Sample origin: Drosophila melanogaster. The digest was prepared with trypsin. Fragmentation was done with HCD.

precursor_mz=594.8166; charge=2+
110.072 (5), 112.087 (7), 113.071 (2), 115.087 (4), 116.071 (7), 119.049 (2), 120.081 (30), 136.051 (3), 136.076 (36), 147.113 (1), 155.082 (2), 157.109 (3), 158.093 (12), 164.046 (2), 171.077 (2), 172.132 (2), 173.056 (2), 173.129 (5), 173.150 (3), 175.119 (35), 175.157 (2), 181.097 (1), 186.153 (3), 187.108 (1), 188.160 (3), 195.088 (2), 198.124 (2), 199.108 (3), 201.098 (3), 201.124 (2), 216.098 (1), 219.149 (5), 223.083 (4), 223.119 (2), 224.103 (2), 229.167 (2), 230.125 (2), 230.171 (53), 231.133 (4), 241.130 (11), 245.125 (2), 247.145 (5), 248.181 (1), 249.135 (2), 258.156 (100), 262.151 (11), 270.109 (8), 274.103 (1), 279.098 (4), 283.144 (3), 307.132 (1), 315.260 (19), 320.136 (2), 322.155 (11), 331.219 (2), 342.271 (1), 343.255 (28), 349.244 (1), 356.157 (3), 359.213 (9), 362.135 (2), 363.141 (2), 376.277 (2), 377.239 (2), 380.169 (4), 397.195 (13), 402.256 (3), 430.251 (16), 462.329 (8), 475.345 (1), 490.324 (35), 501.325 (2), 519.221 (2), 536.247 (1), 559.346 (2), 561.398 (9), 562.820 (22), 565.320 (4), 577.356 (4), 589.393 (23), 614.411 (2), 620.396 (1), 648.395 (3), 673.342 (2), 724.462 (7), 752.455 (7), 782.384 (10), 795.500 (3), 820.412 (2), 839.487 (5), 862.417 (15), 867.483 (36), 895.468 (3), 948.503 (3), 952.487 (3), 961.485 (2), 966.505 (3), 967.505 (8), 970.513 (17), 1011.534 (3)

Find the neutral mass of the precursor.
1187.619 Da, which is the difference m/z − 1.00728 multiplied by 2.

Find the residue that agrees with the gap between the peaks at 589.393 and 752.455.
Taking the difference yields 163.062, in agreement with tyrosine (Y), residue mass 163.063.

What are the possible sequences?
  [+229.1629]-IFVYDM[+15.9949]R (prob. 98%)

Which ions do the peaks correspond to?
imm R-NH3 (112.087); imm F (120.081); imm Y (136.076); y1-H2O (157.109); y1-NH3 (158.093); y1 (175.119); tag ion (230.171); y2-CH4SO (258.156); a1 (315.260); y2 (322.155); b1 (343.255); a2 (462.329); b2 (490.324); y4-CH4SO (536.247); a3 (561.398); parent-CH4SO(2+) (562.820); b3 (589.393); a4 (724.462); b4 (752.455); y6-CH4SO (782.384); a5 (839.487); b5 (867.483)

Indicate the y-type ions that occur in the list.
y1 and y2.

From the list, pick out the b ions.
b1, b2, b3, b4 and b5.

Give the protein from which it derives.
Uncharacterized protein (CG12608, C5I7E2), residues 69 to 75 (other genes whose proteins hold it: 19).